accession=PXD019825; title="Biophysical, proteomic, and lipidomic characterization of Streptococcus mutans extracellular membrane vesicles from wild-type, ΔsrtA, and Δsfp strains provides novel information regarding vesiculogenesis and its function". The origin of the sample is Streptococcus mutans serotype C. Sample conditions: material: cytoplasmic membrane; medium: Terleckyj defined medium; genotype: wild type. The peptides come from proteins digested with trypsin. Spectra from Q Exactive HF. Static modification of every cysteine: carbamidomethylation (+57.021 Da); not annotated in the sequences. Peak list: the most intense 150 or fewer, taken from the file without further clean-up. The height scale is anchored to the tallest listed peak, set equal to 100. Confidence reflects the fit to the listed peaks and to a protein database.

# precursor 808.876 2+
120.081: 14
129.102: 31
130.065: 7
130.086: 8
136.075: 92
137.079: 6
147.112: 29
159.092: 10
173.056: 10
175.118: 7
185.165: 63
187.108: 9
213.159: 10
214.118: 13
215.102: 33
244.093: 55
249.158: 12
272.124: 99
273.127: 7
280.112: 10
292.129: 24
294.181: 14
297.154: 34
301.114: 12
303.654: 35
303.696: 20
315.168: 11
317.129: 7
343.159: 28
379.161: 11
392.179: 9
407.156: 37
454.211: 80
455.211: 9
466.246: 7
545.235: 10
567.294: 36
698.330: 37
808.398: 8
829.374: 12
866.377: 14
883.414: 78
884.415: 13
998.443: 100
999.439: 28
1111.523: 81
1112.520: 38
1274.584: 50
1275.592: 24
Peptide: VDGAYLDGQMLCFK 99%
PTMs: only the fixed ones; Elemental formula: C71H109N17O22S2; Calculated mass: 1615.7375 Da; Share of listed intensity explained: 80%; Backbone bonds with an ion: 11 of 13; Protein's organism: Streptococcus mutans; Neutral mass: 1615.737 Da
Marked peaks:
120.08 → imm F
129.10 → y_1-H2O
130.09 → y_1-NH3
136.08 → imm Y
137.08 → imm Y isotope
147.11 → y_1
173.06 → internal-DG
187.11 → a_2
215.10 → b_2
244.09 → internal-DGA
272.12 → b_3
273.13 → b_3 isotope
292.13 → internal-GAY
294.18 → y_2
301.11 → internal-DGQ
315.17 → a_4
317.13 → internal-GQM
343.16 → b_4
392.18 → internal-YLD
407.16 → internal-DGAY
454.21 → y_3
455.21 → y_3 isotope
567.29 → y_4
698.33 → y_5
883.41 → y_7
884.42 → y_7 isotope
998.44 → y_8
999.44 → y_8 isotope
1111.52 → y_9
1112.52 → y_9 isotope
1274.58 → y_10
1275.59 → y_10 isotope